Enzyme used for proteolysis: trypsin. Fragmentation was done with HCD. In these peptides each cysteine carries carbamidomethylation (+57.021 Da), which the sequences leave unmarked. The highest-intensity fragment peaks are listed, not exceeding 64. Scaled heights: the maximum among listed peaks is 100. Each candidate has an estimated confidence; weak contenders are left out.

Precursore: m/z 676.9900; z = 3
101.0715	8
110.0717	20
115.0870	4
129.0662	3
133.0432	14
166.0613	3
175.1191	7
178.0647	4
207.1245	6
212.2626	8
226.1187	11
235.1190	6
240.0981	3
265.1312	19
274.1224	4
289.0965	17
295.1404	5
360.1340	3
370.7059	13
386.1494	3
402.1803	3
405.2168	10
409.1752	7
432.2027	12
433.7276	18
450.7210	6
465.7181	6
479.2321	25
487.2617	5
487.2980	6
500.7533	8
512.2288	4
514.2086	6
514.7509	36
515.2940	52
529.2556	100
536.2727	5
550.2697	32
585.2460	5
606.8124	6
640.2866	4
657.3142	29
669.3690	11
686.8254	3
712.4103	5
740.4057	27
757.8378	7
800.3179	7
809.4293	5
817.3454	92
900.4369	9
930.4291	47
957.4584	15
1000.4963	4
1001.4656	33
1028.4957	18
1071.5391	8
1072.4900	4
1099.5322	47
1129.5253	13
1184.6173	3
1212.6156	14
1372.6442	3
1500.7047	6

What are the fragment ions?
175.1191 (y1), 432.2027 (y3), 529.2556 (y4), 265.1312 (y4^2), 657.3142 (y5), 817.3454 (y6), 409.1752 (y6^2), 930.4291 (y7), 465.7181 (y7^2), 1001.4656 (y8), 1129.5253 (y10), 757.8378 (y14^2), 515.2940 (b5), 669.3690 (b7), 740.4057 (b8), 370.7059 (b8^2), 900.4369 (b9), 450.7210 (b9^2), 957.4584 (b10), 479.2321 (b10^2), 1028.4957 (b11), 514.7509 (b11^2), 1099.5322 (b12), 550.2697 (b12^2), 1212.6156 (b13), 606.8124 (b13^2), 1372.6442 (b14), 686.8254 (b14^2), 1500.7047 (b15), 512.2288 (y4-NH3), 640.2866 (y5-NH3), 800.3179 (y6-NH3), 487.2980 (a5), 712.4103 (a8), 1000.4963 (a11), 1071.5391 (a12), 1184.6173 (a13), 129.0662 (internal GA), 226.1187 (internal QP), 274.1224 (internal IC), 289.0965 (internal CQ), 360.1340 (internal ACGA), 386.1494 (internal CQP), 402.1803 (internal ICQ), 514.2086 (internal PGACGA), 101.0715 (imm Q), 133.0432 (imm C(cam))

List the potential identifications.
RTSGLPGACGAAICQPPCR (secure, 99%)

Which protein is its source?
Epidermal growth factor-like protein 7 (EGFL7, Q9UHF1), residues 94 to 112.